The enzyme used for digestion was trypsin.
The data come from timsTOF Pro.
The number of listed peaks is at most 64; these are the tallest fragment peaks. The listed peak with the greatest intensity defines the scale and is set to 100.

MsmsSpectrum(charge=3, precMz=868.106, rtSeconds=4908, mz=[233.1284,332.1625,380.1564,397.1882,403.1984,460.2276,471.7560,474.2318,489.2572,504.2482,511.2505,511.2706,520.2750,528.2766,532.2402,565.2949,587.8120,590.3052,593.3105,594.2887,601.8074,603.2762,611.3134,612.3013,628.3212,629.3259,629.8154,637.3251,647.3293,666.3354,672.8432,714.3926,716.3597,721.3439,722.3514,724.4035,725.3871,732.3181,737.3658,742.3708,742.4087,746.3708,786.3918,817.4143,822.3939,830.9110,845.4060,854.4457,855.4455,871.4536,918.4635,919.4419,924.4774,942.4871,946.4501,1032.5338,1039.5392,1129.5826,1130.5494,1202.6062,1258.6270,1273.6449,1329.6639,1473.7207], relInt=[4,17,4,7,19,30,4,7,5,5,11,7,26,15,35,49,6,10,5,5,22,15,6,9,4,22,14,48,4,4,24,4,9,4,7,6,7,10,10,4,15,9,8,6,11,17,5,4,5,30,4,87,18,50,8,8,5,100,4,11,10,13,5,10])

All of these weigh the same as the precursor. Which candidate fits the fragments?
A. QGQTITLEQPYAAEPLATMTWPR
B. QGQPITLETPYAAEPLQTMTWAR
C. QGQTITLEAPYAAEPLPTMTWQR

C, which is QGQTITLEAPYAAEPLPTMTWQR. Matched b and y ions: 4 for A, 0 for B and 22 for C.

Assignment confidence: secure, 99%
Annotated peaks: y3 +WQR (489.2572), y4 +T (590.3052), y5 +M (721.3439), y6 +T (822.3939), y7 +P (919.4419), y7++ (460.2276), y8 +L (1032.5338), y9 +P (1129.5826), y9++ (565.2949), y10 +E (1258.6270), y10++ (629.8154), y11 +A (1329.6639), y14++ +PYA (830.9110), b5 (528.2766), b6 +T (629.3259), b7 +L (742.4087), b8 +E (871.4536), b9 +A (942.4871), b10 +P (1039.5392), b11 +Y (1202.6062), b12 +A (1273.6449), b14 +AE (1473.7207), b5-NH3 (511.2505), b6-H2O (611.3134), b6-NH3 (612.3013), b7-H2O (724.4035), b7-NH3 (725.3871), b9-H2O (924.4774), int APY (332.1625), int APYA (403.1984), int PYAAE (532.2402)